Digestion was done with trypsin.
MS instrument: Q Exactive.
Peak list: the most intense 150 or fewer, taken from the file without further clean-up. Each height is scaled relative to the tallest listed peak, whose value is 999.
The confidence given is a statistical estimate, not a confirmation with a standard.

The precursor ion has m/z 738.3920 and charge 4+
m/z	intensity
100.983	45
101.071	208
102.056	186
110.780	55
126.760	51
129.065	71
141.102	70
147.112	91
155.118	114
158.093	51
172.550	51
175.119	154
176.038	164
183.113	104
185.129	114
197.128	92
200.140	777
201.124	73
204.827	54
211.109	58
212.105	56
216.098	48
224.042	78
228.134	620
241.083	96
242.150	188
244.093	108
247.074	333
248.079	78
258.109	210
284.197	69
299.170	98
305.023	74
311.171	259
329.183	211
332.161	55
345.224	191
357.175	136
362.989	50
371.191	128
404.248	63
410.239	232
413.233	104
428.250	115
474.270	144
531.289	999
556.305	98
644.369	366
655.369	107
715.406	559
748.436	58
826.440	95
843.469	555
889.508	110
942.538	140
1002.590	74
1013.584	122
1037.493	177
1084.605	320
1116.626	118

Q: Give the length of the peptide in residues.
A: 27 amino acid residues.

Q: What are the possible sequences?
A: NITVQVENEEQLQEVIAAVQALGEGIR (confident, 99%)

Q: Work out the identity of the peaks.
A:
m/z 101.071: imm Q
m/z 102.056: imm E
m/z 158.093: y1-NH3
m/z 175.119: y1
m/z 183.113: TV-H2O internal
m/z 185.129: IA internal
m/z 200.140: a2
m/z 201.124: TV internal
m/z 211.109: b2-NH3
m/z 216.098: EN-CO internal
m/z 228.134: b2
m/z 242.150: QL internal
m/z 244.093: EN internal
m/z 258.109: EQ internal
m/z 284.197: VIA internal
m/z 299.170: AVQ internal
m/z 311.171: b3-H2O
m/z 329.183: b3
m/z 345.224: y3
m/z 357.175: QVE internal
m/z 371.191: EQL internal
m/z 410.239: b4-H2O
m/z 413.233: y8-H2O++
m/z 428.250: b4
m/z 474.270: y4
m/z 531.289: y5
m/z 556.305: b5
m/z 644.369: y6
m/z 655.369: b6
m/z 715.406: y7
m/z 826.440: y8-NH3
m/z 843.469: y8
m/z 942.538: y9
m/z 1013.584: y10
m/z 1084.605: y11